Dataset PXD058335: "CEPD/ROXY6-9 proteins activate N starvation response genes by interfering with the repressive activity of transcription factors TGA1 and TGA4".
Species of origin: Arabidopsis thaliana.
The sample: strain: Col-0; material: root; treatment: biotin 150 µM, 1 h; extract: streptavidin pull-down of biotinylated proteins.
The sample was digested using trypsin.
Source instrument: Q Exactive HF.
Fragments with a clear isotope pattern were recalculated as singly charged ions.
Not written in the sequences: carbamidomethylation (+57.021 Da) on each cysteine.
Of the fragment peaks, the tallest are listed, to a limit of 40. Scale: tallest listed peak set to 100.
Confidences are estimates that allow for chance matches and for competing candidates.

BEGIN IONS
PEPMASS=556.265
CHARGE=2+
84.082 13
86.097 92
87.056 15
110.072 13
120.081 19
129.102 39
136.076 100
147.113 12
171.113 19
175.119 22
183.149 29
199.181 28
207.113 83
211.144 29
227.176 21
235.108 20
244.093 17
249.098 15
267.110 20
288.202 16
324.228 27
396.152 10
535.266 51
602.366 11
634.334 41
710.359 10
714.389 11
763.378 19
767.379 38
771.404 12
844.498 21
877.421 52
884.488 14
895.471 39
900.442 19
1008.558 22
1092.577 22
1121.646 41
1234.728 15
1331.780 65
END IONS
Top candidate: SFNEVSCIR [99%]
Mods: only the fixed ones; Chemical formula: C46H74N14O16S; Share of listed intensity explained: 37%; Cleavages seen: 6 of 8; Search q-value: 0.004; Measured neutral mass: 1110.515 Da; Cleavage: one end was not made by the enzyme
Peak assignments:
175.12: y1
288.20: y2
535.27: y4
634.33: y5
763.38: y6
877.42: y7
235.11: b2
207.11: a2
86.10: immonium L/I
87.06: immonium N
120.08: immonium F